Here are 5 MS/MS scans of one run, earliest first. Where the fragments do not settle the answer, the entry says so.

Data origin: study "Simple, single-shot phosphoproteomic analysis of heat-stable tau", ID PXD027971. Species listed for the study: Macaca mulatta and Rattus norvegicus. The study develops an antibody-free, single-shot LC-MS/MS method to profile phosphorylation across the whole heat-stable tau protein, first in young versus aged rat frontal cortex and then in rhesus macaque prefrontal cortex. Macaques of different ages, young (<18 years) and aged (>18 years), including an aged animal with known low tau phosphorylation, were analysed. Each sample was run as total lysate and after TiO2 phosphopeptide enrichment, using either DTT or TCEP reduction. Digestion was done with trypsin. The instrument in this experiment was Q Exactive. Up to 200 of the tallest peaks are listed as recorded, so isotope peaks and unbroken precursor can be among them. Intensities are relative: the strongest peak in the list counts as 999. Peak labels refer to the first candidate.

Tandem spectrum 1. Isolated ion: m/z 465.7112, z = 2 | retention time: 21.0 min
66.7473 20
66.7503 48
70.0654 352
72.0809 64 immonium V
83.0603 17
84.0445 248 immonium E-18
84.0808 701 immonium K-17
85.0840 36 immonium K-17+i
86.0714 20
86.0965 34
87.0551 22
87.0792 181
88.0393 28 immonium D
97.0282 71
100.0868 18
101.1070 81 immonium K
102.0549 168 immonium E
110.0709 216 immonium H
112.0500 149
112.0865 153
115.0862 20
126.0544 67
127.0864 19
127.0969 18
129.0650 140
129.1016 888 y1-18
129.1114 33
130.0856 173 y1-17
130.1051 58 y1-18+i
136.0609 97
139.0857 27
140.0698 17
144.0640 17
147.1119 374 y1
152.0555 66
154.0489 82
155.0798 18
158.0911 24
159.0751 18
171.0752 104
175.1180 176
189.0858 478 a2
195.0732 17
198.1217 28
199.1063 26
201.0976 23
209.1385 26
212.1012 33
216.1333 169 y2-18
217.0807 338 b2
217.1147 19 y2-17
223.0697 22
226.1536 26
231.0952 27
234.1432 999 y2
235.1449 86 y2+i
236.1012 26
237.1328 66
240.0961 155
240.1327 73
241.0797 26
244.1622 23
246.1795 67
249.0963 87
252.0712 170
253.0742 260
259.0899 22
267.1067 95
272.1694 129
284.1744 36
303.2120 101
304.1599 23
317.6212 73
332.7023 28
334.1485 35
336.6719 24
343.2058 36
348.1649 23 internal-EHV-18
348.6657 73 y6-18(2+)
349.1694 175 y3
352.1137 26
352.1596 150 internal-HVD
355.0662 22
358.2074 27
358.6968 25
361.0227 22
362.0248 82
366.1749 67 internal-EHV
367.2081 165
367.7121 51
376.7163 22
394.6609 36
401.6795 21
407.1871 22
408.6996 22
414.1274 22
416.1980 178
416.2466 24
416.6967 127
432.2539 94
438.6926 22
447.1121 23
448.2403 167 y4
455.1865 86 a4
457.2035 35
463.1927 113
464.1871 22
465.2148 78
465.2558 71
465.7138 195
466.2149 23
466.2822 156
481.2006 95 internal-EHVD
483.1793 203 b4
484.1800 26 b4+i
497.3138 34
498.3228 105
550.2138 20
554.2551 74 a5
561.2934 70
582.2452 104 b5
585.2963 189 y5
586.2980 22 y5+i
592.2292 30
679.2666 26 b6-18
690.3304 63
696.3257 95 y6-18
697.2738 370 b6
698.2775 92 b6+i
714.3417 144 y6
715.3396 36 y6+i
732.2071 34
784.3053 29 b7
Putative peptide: SEEHVDSK [0.99]
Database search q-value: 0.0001
Neutral mass: 929.408 Da

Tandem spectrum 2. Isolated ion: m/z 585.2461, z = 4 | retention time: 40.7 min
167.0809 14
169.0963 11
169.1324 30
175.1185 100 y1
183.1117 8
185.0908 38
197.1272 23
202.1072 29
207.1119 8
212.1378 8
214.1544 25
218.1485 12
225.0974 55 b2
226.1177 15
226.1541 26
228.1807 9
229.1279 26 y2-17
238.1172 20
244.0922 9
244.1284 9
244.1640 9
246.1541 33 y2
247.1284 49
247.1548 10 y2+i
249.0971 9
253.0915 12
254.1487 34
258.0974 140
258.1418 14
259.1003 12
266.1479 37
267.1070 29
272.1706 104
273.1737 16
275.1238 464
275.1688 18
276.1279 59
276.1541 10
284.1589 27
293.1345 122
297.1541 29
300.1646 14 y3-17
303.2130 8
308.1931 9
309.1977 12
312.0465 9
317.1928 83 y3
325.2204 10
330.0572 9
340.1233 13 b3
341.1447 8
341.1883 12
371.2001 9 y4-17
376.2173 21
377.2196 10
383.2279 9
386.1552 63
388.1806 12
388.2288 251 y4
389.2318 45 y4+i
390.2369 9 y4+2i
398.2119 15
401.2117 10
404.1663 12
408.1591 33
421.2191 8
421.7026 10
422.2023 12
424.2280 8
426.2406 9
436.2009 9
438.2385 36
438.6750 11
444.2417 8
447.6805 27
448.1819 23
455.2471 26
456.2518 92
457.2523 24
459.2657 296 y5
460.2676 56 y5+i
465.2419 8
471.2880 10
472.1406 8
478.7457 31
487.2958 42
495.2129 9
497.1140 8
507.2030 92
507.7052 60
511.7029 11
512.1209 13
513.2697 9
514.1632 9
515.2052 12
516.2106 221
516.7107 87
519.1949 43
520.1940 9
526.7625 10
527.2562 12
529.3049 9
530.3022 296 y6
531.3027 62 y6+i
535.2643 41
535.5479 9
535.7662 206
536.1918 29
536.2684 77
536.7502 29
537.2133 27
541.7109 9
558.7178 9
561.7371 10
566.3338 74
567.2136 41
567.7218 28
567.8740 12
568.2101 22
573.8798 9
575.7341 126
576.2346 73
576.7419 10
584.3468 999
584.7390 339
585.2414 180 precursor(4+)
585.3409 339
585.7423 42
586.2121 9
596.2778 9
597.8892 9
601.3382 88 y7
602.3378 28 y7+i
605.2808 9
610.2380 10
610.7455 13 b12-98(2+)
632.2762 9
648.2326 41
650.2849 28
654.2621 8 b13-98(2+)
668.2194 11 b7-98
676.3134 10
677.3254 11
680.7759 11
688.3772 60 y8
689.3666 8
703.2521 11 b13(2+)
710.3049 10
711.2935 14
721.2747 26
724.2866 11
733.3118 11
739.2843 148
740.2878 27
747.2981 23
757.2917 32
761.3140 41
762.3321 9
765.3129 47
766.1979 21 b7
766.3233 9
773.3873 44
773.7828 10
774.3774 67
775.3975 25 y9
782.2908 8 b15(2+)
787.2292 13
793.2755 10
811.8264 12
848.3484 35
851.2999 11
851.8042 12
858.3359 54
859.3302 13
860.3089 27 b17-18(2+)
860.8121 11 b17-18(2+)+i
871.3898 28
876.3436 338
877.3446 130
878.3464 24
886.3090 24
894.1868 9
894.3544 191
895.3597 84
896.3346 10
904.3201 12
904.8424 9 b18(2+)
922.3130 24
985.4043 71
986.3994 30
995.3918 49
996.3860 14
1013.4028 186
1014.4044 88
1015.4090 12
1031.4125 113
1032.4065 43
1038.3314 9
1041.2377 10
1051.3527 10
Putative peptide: HSDS(ph)GSDSKHEASASSSAAAAAAR [0.65]; else HSDSGS(ph)DSKHEASASSSAAAAAAR [0.30]
Positional isomers that this scan does not fully resolve.
Neutral mass: 2336.955 Da

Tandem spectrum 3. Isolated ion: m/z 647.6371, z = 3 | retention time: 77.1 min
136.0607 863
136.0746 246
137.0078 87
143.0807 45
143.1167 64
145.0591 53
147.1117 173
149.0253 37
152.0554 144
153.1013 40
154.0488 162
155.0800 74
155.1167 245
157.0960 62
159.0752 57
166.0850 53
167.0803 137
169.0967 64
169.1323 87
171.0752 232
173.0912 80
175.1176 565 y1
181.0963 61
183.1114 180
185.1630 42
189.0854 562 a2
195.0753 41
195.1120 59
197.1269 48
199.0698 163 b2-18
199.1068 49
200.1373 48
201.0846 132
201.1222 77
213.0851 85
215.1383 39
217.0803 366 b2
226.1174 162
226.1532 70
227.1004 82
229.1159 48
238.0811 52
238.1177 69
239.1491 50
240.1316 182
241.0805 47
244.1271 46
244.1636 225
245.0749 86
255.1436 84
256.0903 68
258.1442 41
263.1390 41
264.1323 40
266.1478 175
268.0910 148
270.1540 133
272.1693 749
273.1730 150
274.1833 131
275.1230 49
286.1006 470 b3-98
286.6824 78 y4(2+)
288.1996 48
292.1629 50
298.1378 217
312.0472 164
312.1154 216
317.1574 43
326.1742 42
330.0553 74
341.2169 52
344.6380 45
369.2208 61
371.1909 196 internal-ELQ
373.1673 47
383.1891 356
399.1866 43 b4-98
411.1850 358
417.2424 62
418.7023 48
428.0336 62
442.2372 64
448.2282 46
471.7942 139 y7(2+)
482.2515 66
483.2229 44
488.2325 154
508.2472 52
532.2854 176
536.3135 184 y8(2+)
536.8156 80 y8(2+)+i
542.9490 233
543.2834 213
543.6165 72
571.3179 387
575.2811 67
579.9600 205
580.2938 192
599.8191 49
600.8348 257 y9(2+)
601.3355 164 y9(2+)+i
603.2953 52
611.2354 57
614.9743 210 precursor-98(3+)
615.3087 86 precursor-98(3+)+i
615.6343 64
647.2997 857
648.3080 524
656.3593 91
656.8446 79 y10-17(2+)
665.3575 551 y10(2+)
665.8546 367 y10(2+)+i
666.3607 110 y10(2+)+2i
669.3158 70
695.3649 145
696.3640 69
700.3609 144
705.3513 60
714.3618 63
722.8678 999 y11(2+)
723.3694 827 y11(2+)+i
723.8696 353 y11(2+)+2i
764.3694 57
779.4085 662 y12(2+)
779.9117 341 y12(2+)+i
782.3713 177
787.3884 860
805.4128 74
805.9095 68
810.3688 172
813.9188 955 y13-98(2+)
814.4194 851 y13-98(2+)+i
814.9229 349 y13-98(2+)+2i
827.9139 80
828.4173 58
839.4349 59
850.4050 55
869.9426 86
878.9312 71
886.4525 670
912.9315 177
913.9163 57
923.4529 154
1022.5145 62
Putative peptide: SES(ph)LDEEEKLELQRR [0.99]
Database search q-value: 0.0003
Neutral mass: 1939.889 Da

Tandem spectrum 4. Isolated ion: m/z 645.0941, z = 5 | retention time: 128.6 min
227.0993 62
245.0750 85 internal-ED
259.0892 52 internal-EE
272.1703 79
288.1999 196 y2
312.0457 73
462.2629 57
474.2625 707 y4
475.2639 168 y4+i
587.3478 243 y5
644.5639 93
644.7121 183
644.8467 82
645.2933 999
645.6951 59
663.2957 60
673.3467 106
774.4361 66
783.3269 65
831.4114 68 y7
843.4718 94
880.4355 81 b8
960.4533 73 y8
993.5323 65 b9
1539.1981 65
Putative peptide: IAESHLQTISNLSENQAS(ph)EEEDELGELR [0.30]; else IAESHLQTIS(ph)NLSENQASEEEDELGELR [0.30]; else IAESHLQTISNLS(ph)ENQASEEEDELGELR [0.25]; else none of these [0.15]
Positional isomers that this scan does not fully resolve.
Neutral mass: 3220.434 Da

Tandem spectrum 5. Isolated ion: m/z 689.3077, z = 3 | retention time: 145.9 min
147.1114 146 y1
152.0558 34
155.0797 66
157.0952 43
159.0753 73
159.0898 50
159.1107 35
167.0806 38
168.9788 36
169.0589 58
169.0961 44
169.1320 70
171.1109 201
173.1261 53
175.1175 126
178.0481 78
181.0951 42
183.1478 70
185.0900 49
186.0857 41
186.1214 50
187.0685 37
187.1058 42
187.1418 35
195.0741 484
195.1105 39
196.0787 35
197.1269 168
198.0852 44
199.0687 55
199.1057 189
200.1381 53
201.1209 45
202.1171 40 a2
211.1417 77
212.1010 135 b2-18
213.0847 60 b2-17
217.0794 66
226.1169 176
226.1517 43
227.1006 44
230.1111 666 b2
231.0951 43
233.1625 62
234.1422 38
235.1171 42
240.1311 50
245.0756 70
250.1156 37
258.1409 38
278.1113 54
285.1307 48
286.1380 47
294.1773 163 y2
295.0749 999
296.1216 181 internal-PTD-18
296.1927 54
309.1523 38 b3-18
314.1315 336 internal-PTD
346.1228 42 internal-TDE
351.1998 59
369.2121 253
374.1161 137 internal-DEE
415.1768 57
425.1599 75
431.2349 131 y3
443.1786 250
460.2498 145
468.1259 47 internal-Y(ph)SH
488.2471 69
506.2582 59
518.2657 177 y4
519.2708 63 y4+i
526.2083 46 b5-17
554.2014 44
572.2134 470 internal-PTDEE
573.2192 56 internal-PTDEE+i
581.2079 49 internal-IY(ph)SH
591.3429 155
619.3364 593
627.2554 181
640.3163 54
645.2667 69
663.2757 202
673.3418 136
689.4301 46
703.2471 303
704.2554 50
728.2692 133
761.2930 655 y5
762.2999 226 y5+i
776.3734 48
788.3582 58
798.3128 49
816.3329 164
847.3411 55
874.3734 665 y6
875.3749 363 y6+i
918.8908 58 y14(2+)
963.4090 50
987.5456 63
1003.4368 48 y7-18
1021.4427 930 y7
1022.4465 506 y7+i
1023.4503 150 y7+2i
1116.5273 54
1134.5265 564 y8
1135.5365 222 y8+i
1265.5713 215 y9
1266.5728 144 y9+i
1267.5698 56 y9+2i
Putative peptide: TQPTDEEMLFIY(ph)SHFK [0.99]
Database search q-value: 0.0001
Neutral mass: 2064.901 Da